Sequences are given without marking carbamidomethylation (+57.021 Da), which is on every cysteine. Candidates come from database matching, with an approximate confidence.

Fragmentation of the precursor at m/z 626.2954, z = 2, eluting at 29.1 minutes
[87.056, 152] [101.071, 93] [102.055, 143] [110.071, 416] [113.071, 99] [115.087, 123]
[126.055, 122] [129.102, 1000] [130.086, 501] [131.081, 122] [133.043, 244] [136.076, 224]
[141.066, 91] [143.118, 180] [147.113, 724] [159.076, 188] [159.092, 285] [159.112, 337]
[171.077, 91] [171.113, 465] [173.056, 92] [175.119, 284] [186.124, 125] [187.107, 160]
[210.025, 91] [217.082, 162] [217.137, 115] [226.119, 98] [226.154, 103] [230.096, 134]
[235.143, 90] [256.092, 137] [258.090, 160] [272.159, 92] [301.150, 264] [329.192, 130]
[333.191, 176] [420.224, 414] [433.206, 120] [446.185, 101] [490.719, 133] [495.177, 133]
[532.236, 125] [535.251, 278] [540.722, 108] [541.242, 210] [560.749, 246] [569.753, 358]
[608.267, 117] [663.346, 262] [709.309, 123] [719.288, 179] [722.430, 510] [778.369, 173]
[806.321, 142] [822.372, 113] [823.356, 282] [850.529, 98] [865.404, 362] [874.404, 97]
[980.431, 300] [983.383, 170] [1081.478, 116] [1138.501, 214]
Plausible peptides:
  LGTDSDKDSWK (confidence 99%)
Modified residues: none; Calculated monoisotopic mass: 1250.5779 Da; Matched intensity: 55%; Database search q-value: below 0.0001; Organism: Ovis aries; Order not fixed by the main ion series: none
Marked peaks: y1+ 147.113 | y2+ 333.191 | y3+ 420.224 | y4+ 535.251 | y5+ 663.346 | y6+ 778.369 | y7+ 865.404 | y7++ 433.206 | y8+ 980.431 | y8++ 490.719 | y9+ 1081.478 | y9++ 541.242 | y10+ 1138.501 | y10++ 569.753 | b2+ 171.113 | b3+ 272.159 | y1-H2O+ 129.102 | y1-NH3+ 130.086 | y9-H2O++ 532.236 | y10-H2O++ 560.749 | a2+ 143.118 | GT-CO internal 131.081 | GT-H2O internal 141.066 | GT internal 159.076 | TD internal 217.082 | DSDK internal 446.185 | imm W 159.092
Further peaks fit a co-eluting peptide: GDPCNTICCR/2 at m/z 626.75, with b2+ 173.056 | y1+ 175.119 | y3+ 495.177 | y4+ 608.267 | y5+ 709.309 | y6+ 823.356 | y7+ 983.383

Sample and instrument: The sample comes from Ovis aries. Sample details: strain: hair sheep. Digestion was done with trypsin. MS/MS acquired on Q Exactive Plus.